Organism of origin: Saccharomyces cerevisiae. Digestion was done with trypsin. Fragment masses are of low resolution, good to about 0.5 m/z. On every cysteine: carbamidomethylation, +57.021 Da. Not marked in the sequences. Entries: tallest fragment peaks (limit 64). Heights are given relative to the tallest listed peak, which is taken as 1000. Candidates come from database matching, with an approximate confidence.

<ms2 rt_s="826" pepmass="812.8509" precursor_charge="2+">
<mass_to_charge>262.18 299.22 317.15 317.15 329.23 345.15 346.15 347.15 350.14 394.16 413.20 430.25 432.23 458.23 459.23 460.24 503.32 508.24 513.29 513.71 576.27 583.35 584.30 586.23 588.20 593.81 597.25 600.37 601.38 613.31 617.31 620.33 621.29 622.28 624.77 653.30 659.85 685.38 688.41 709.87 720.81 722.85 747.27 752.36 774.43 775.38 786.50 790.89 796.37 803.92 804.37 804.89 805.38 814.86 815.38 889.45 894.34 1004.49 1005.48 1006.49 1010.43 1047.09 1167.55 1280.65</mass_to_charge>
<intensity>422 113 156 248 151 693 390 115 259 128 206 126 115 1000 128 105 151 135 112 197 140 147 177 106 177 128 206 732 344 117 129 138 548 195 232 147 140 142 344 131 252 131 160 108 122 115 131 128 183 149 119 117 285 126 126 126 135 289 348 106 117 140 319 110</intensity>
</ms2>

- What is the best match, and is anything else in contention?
  DDNLYDDSSPLQDK
Reliability: confident, 99%
Not ruled out: none in contention

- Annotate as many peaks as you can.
  262.18 y2; 317.15 a3; 345.15 b3; 430.25 a4; 458.23 b4; 459.23 b4 iso1; 503.32 y4; 583.35 y5-NH3; 584.30 y10^2; 600.37 y5; 601.38 y5 iso1; 621.29 b5; 622.28 b5 iso1; 774.43 y7; 803.92 parent-H2O^2; 889.45 y8; 1004.49 y9; 1167.55 y10; 1280.65 y11